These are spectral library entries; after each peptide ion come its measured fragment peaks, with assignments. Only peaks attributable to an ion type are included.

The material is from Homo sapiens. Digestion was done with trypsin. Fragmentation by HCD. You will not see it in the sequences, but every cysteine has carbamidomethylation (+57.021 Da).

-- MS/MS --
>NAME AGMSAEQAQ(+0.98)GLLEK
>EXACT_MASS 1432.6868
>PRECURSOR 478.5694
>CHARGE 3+
|Product m/z|I(rel)|assignment|
|:---|:---|:---|
|1016.525|703|y(9)|
|887.485|1121|y(8)|
|870.457|2009|y(8)-NH3|
|759.423|7778|y(7)|
|746.312|558|b(8)|
|688.386|7549|y(6)|
|675.275|1648|b(7)|
|670.377|2186|y(6)-H2O|
|658.253|603|b(7)-NH3|
|657.264|627|b(7)-H2O|
|559.344|10000|y(5)|
|547.216|2095|b(6)|
|529.207|1475|b(6)-H2O|
|502.322|857|y(4)|
|435.240|1693|y(8)-H2O 2+|
|418.174|1782|b(5)|
|416.176|742|internal SAEQ|
|413.239|598|internal Q(+0.98)GLL|
|400.163|1231|b(5)-H2O|
|389.239|5220|y(3)|
|347.138|1321|b(4)|
|329.129|1009|b(4)-H2O|
|300.156|1093|internal Q(+0.98)GL|
|288.119|763|internal SAE|
|284.196|798|internal GLL|
|276.155|3047|y(2)|
|260.104|704|b(3)|
|258.143|2681|y(2)-H2O|
|258.108|1350|internal EQ|
|243.134|1052|internal LE|
|240.098|1404|internal EQ-H2O|
|219.079|489|internal MS|
|201.086|2008|internal AE|
|183.077|549|internal AE-H2O|
|173.092|1050|internal AE-CO|
|159.076|1026|internal SA|
|147.113|2283|y(1)|
|131.081|936|internal SA-CO|
|130.086|911|y(1)-NH3|
|129.102|1112|y(1)-H2O|
|129.066|1841|b(2)|
Confidence in the match: 99%

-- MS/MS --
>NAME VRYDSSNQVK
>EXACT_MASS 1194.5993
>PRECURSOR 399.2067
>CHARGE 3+
|Product m/z|I(rel)|assignment|
|:---|:---|:---|
|950.434|950|b(8)|
|708.331|1593|b(6)|
|690.321|1360|b(6)-H2O|
|662.347|2258|y(6)|
|621.299|5483|b(5)|
|603.288|3408|b(5)-H2O|
|575.314|6904|y(5)|
|558.288|1528|y(5)-NH3|
|548.772|1476|y(9) 2+|
|540.259|898|y(9)-NH3 2+|
|534.267|10000|b(4)|
|488.282|7578|y(4)|
|471.255|2378|y(4)-NH3|
|435.198|2788|internal RYD|
|419.239|1409|b(3)|
|357.213|2043|y(3)-NH3|
|356.229|1099|y(3)-H2O|
|342.177|562|internal NQV|
|311.152|1024|b(5) 2+|
|302.148|991|b(5)-H2O 2+|
|279.097|1523|internal YD|
|267.637|1882|b(4) 2+|
|256.177|3606|b(2)|
|246.181|2174|y(2)|
|243.109|2078|internal NQ|
|239.150|3994|b(2)-NH3|
|202.082|1044|internal SN|
|147.113|4692|y(1)|
|136.076|6079|imm Y|
|130.086|3010|y(1)-NH3|
|129.102|2551|y(1)-H2O|
|101.071|1063|imm Q|
Confidence in the match: 99%

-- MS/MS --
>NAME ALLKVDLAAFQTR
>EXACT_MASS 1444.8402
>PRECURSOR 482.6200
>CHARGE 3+
|Product m/z|I(rel)|assignment|
|:---|:---|:---|
|1020.549|588|y(9)|
|921.476|587|y(8)|
|824.523|476|b(8)|
|806.456|419|y(7)|
|753.488|1315|b(7)|
|693.367|1462|y(6)|
|640.403|2460|b(6)|
|622.330|5073|y(5)|
|551.294|4834|y(4)|
|507.367|461|b(5)-H2O|
|456.284|1049|internal LKVD|
|404.226|3374|y(3)|
|387.198|1040|y(3)-NH3|
|386.216|483|y(3)-H2O|
|371.194|462|internal DLAA|
|298.213|452|b(3)|
|276.168|1392|y(2)|
|259.141|534|y(2)-NH3|
|242.187|1038|internal LK|
|185.129|1520|b(2)|
|175.119|2991|y(1)|
|158.093|1052|y(1)-NH3|
|157.134|3774|a(2)|
|120.081|10000|imm F|
|101.072|879|imm Q|
Confidence in the match: 99%

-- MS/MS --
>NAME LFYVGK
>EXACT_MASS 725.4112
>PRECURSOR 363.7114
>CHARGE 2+
|Product m/z|I(rel)|assignment|
|:---|:---|:---|
|613.331|6997|y(5)|
|466.264|10000|y(4)|
|410.206|349|internal FYV|
|320.160|233|internal YVG|
|311.137|2295|internal FY|
|303.201|4917|y(3)|
|283.142|1708|internal FY-CO|
|263.139|1032|internal YV|
|261.159|1305|b(2)|
|235.144|2050|internal YV-CO|
|233.164|8779|a(2)|
|204.133|9844|y(2)|
|187.108|408|y(2)-NH3|
|186.123|1852|y(2)-H2O|
|147.113|1060|y(1)|
|136.075|2126|imm Y|
|130.086|541|y(1)-NH3|
|129.102|2019|y(1)-H2O|
|120.080|8403|imm F|
Confidence in the match: 95%
Also possible: IFYVGK, probability 5%

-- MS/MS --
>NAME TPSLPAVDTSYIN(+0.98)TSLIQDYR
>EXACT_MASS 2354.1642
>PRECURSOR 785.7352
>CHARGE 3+
|Product m/z|I(rel)|assignment|
|:---|:---|:---|
|1245.640|341|b(12)|
|1223.631|2356|y(10)|
|1132.556|1517|b(11)|
|1114.545|1917|b(11)-H2O|
|1110.547|10000|y(9)|
|1092.535|513|y(9)-H2O|
|995.519|1522|y(8)|
|978.492|487|y(8)-NH3|
|969.492|1273|b(10)|
|951.482|3442|b(10)-H2O|
|894.471|4070|y(7)|
|882.459|346|b(9)|
|864.449|413|b(9)-H2O|
|807.439|1595|y(6)|
|781.412|1035|b(8)|
|694.354|3953|y(5)|
|666.385|1300|b(7)|
|581.270|2896|y(4)|
|567.316|822|b(6)|
|565.337|421|internal PSLPAV|
|484.242|414|internal PAVDT|
|466.268|485|internal PSLPA|
|453.211|906|y(3)|
|399.225|887|b(4)|
|383.194|905|internal PAVD|
|381.214|701|b(4)-H2O|
|338.183|3257|y(2)|
|286.140|384|b(3)|
|268.130|427|b(3)-H2O|
|217.083|455|internal DT|
|201.124|506|internal SL|
|199.108|551|b(2)|
|189.088|596|internal TS|
|175.120|1041|y(1)|
|173.129|800|internal SL-CO|
|171.113|362|a(2)|
|171.077|391|internal TS-H2O|
|169.098|531|internal PA|
|136.076|9561|imm Y|
Confidence in the match: 99%

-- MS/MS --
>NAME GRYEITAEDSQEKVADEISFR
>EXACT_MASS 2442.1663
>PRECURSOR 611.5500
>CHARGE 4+
|Product m/z|I(rel)|assignment|
|:---|:---|:---|
|1379.601|1631|b(12)|
|1193.614|1696|y(10)|
|1065.569|2668|y(9) isotope|
|1064.572|2608|y(9)|
|1035.469|2387|b(9)|
|961.447|1763|b(17) 2+|
|936.478|8202|y(8)|
|920.445|2795|b(8)|
|912.938|3057|y(16) 2+|
|896.917|2624|b(16) 2+|
|862.412|6477|y(15) 2+|
|837.410|8933|y(7)|
|826.893|7155|y(14) 2+|
|817.890|4624|y(14)-H2O 2+|
|791.406|7596|b(7)|
|762.371|10000|y(13) 2+|
|753.366|2209|y(13)-H2O 2+|
|720.368|5979|b(6)|
|704.858|5298|y(12) 2+|
|652.828|2500|y(11)-NH3 2+|
|651.347|4733|y(5)|
|619.319|9078|b(5)|
|607.290|1658|parent-NH3 4+|
|522.306|5632|y(4)|
|506.237|9161|b(4)|
|409.219|9860|y(3)|
|245.077|1938|internal ED|
|201.087|1720|internal AE|
|175.119|3979|y(1)|
|173.092|2114|internal TA|
Confidence in the match: 99%